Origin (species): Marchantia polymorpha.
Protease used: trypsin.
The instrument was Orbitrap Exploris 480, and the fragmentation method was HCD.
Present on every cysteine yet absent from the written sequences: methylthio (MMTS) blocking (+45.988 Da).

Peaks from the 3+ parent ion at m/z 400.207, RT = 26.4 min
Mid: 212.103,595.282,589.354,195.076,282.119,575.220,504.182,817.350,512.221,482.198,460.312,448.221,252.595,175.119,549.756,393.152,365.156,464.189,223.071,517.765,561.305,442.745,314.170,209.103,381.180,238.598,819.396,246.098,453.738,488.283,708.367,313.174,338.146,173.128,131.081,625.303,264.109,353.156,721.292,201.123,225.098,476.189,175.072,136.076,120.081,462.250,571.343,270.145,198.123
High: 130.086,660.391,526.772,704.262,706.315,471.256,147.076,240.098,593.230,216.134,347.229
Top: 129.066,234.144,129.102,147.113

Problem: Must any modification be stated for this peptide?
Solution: No modifications to list.

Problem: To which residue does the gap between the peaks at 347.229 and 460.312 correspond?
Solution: The residue mass of leucine or isoleucine (L/I) is 113.084, which matches the gap of 113.083.

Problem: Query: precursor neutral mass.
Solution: The expression (m/z − 1.00728) × 3 evaluates to 1197.599 Da.

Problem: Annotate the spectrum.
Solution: 147.113 is y(1); 234.144 is y(2); 347.229 is y(3); 460.312 is y(4); 589.354 is y(5); 660.391 is y(6); 442.745 is y(8)²⁺; 471.256 is y(9)²⁺; 129.102 is y(1)-H2O; 130.086 is y(1)-NH3; 216.134 is y(2)-H2O; 571.343 is y(5)-H2O; 462.250 is y(9)-H2O²⁺; 526.772 is y(10)-NH3²⁺; 240.098 is b(2)-H2O; 593.230 is b(6)-NH3; 721.292 is b(7)-H2O; 264.109 is internal-GSH-H2O; 282.119 is internal-GSH; 314.170 is internal-AEL; 338.146 is internal-HAE; 353.156 is internal-GSHA

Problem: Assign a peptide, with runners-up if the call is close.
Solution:
#1 EQGSHAELLSK - 99%

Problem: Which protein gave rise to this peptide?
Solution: Uncharacterized protein (Mp_3g11830, A0AAF6AZU5), residues 1281 to 1291; the same sequence is also encoded elsewhere (other genes: 1).

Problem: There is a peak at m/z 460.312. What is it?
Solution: Peak m/z 460.312 -> y(4): the last 4 residues (LLSK), charge 1+.

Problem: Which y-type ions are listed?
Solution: y1, y2, y3, y4, y5, y6, y8 and y9.

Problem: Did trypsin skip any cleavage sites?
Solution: None present.